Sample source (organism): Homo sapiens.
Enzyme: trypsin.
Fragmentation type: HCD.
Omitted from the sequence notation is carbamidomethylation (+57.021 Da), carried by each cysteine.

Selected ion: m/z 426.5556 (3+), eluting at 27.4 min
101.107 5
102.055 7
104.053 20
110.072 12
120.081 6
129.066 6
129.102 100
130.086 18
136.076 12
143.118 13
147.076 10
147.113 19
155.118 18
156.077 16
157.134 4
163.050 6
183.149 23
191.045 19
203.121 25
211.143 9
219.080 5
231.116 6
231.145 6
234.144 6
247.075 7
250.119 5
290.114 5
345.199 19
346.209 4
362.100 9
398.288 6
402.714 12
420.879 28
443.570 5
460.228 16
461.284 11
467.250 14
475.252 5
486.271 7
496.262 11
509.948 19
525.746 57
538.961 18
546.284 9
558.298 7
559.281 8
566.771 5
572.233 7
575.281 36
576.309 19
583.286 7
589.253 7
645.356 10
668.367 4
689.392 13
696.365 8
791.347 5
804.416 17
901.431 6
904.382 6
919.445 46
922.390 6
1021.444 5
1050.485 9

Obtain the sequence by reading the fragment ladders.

Precursor: m/z 426.5556; charge: 3+; neutral mass: 1276.645 Da.

The y ions, taken from the C-terminus, build up from water plus a proton (19.018):
y1 147.113: +128.095 = K
y2 234.144: +87.031 = S
y4 461.284: +227.140 = tentatively A + R, or L/I + N, or Q + V, order unknown
y5 576.309: +115.025 = D
y6 689.392: +113.083 = L/I
y7 804.416: +115.024 = D
y8 919.445: +115.029 = D
y9 1050.485: +131.040 = M
From the final y ion to the full peptide (MH+): 227.17 = tentatively K + V, order unknown

From these steps alone: <gap 227.17>MDDLD<gap 227.140>SK. Each L may be isoleucine.

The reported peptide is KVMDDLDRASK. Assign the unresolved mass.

227.17 = KV (calculated 227.163)
227.140 = RA (calculated 227.138)
Total: 1276.645 Da calculated, 1276.645 Da from the precursor.

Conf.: secure
Peak labels:
- a(1), 101.107
- imm. M, 104.053
- y(1)-H2O, 129.102
- y(1)-NH3, 130.086
- y(1), 147.113
- int. VM-CO, 203.121
- b(2)-NH3, 211.143
- int. MD-CO, 219.080
- int. VM, 231.116
- y(4)++, 231.145
- y(2), 234.144
- int. MD, 247.075
- y(6)++, 345.199
- int. MDD, 362.100
- y(7)++, 402.714
- precursor-NH3+++, 420.879
- y(8)++, 460.228
- y(4), 461.284
- y(9)++, 525.746
- y(5)-H2O, 558.298
- y(5)-NH3, 559.281
- y(10)-NH3++, 566.771
- b(5)-NH3, 572.233
- y(10)++, 575.281
- y(5), 576.309
- y(6), 689.392
- y(7), 804.416
- y(8)-H2O, 901.431
- y(8), 919.445
- y(9), 1050.485